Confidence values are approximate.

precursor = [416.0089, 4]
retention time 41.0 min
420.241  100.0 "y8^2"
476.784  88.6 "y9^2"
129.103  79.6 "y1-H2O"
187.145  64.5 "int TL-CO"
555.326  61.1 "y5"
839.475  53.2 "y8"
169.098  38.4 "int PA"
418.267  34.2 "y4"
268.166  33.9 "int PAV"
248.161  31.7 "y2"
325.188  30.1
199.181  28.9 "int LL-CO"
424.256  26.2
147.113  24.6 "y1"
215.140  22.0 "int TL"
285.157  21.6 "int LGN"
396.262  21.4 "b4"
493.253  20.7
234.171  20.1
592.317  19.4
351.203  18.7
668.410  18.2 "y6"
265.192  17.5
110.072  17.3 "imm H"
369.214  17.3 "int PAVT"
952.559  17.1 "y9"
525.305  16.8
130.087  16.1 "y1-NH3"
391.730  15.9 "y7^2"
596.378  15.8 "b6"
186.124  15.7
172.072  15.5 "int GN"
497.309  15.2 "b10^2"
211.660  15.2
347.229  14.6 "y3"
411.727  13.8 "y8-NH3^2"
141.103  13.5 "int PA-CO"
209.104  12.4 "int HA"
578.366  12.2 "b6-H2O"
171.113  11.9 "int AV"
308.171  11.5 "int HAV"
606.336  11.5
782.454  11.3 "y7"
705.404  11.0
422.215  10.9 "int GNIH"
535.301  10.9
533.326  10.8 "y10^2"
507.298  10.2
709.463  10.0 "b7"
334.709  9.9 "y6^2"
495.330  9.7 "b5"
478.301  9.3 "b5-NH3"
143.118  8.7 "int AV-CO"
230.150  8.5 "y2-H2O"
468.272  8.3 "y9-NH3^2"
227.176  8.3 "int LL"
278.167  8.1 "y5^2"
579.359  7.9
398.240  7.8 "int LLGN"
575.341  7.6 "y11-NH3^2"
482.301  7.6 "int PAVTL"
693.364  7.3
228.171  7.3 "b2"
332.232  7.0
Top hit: VKPAVTLLGNIHAVTK
How sure: 99%
PTMs: none
Monoisotopic mass: 1660.0036 Da
Error: +1.8 ppm
Explained intensity: 80%
Protein match: 2-hydroxyacyl-CoA lyase 1 (HACL1, Q9UJ83)
Stretches of unproven order: V1-K2, P3-A4

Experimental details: Sample species: Homo sapiens. Fragmentation mode: HCD.